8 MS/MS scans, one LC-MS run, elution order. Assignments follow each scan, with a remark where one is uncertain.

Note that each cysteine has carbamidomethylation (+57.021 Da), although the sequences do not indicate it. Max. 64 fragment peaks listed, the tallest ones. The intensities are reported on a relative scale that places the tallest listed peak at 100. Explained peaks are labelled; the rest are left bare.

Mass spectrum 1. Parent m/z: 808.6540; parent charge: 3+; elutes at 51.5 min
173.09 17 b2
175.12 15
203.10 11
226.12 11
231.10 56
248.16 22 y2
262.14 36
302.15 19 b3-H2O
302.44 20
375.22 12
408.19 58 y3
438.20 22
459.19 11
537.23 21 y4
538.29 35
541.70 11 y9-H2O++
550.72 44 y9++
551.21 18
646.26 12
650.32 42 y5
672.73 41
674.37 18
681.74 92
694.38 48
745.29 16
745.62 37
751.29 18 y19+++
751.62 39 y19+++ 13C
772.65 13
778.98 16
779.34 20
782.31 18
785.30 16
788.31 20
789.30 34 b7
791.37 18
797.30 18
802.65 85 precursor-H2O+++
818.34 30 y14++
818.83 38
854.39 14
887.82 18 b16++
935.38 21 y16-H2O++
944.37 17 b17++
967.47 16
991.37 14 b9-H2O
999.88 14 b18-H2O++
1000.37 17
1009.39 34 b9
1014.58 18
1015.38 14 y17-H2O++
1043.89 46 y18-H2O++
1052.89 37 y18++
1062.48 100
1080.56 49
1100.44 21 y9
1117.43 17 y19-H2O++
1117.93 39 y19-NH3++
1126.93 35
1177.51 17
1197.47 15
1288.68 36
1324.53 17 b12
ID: ATFGCHDGYSLDGPEEIECTK and a calcium ion in place of two protons (+37.947 Da), position not fixed by the fragments - tentative

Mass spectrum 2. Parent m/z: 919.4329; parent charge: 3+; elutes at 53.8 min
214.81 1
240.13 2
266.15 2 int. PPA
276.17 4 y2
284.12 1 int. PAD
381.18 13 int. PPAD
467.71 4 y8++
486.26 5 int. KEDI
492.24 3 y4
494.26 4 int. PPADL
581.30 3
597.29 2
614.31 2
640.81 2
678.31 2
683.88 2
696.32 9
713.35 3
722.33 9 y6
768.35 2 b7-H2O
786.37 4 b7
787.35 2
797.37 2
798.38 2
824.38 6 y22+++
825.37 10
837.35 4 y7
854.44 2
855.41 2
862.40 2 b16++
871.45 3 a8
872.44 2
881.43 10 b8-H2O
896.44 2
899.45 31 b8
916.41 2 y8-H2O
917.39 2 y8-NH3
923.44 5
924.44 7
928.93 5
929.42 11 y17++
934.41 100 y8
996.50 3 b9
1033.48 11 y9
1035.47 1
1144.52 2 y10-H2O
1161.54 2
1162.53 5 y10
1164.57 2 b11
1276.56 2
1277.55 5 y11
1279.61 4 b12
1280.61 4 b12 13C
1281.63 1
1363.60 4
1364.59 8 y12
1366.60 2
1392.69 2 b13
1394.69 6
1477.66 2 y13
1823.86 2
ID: EGVQKEDIPPADLSDQ(+0.98)VPDTESETR - tentative / EGVQKEDIPPADLSDQVPDTESETR at M+1 - tentative
A deamidated peptide is hard to tell from a heavier isotope of the unmodified one.

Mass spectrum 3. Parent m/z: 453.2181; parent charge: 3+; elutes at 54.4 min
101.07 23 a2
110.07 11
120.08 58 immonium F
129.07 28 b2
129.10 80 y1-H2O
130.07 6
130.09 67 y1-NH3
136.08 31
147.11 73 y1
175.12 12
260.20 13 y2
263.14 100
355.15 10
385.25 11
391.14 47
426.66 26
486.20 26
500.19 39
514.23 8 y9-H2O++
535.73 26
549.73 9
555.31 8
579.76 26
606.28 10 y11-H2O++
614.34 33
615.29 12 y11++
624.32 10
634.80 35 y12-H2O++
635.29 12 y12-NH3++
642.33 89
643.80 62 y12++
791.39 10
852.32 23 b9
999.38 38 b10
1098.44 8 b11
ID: AGALNSNDAFVLK with a calcium ion in place of two protons (+37.947 Da); the site is not settled - fairly confident

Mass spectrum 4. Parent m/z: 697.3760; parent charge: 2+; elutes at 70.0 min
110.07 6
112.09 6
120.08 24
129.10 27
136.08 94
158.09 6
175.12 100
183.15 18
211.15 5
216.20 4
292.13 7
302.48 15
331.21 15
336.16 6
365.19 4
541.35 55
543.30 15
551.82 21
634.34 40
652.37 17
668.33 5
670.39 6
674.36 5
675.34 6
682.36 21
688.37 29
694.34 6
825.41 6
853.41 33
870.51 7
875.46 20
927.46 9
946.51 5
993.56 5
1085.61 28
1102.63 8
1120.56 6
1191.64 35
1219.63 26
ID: unknown

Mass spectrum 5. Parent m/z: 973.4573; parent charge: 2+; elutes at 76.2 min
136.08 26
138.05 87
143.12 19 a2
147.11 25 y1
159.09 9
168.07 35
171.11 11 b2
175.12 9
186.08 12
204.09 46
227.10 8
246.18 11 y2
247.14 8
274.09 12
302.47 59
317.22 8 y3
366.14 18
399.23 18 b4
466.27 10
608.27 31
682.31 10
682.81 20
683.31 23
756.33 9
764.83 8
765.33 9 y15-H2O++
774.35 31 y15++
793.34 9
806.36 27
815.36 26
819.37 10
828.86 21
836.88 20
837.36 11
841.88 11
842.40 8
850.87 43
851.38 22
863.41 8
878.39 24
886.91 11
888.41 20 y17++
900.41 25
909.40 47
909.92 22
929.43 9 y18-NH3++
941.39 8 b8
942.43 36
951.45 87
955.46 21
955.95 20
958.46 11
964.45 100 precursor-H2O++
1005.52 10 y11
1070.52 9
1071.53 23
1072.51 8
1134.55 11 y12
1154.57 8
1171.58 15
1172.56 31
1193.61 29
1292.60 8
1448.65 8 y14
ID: AVLDVFEEGTEASAATAVK with a calcium ion in place of two protons (+37.947 Da) (unlocalised) - tentative

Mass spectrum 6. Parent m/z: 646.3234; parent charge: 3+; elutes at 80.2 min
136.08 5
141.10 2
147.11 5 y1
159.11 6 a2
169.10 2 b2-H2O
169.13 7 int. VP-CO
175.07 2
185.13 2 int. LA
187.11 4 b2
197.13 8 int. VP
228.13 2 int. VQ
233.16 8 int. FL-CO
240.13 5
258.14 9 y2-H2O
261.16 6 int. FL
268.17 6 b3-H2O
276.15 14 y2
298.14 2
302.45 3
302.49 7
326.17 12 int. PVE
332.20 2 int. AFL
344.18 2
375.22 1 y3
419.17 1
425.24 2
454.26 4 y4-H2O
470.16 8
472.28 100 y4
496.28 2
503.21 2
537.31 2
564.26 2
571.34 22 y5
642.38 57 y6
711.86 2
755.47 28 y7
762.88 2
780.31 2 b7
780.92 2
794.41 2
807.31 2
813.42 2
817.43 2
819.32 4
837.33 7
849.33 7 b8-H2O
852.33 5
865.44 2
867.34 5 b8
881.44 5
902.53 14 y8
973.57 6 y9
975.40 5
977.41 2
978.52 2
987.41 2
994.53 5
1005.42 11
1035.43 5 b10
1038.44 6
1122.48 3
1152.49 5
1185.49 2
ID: VSVQLEASPAFLAVPVEK and an iron(III) ion in place of three protons (+52.911 Da), position not fixed by the fragments - fairly confident

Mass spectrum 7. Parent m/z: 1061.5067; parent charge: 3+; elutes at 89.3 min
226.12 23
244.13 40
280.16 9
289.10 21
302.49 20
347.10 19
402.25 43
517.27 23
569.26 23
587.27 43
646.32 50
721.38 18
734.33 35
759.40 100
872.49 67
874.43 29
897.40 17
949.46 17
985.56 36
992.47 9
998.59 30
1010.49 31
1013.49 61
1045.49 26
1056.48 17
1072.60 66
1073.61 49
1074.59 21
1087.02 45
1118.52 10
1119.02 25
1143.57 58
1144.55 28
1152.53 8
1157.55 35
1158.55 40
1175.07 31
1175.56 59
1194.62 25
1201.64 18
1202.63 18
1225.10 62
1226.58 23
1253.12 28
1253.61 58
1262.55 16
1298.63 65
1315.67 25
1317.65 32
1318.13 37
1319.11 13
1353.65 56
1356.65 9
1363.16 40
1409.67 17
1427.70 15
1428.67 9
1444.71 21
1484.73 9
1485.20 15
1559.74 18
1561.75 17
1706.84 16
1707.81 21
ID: no confident match

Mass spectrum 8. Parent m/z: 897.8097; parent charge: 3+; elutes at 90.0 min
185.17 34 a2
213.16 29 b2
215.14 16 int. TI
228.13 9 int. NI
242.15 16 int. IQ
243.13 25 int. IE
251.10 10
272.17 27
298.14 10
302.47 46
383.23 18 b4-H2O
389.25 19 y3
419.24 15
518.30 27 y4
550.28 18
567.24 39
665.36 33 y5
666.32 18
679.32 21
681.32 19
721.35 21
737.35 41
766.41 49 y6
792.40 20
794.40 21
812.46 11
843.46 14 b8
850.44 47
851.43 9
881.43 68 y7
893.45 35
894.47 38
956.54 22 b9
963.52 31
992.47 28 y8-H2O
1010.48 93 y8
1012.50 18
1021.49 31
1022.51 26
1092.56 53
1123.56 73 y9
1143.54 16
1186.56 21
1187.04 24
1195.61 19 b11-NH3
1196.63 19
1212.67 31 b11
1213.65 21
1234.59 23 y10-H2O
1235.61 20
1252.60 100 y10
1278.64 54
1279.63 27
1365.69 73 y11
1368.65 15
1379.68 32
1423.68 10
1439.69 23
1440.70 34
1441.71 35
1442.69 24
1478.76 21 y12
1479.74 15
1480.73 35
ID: VISTITNNIQQIIEIEDTFETLR at M+1 - tentative / VISTITNNIQQ(+0.98)IIEIEDTFETLR - doubtful / VISTITNNIQ(+0.98)QIIEIEDTFETLR - doubtful

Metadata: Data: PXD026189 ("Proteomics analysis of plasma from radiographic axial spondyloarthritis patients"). Species sampled: Homo sapiens. Proteolytic enzyme: trypsin. Data were collected on Q Exactive HF.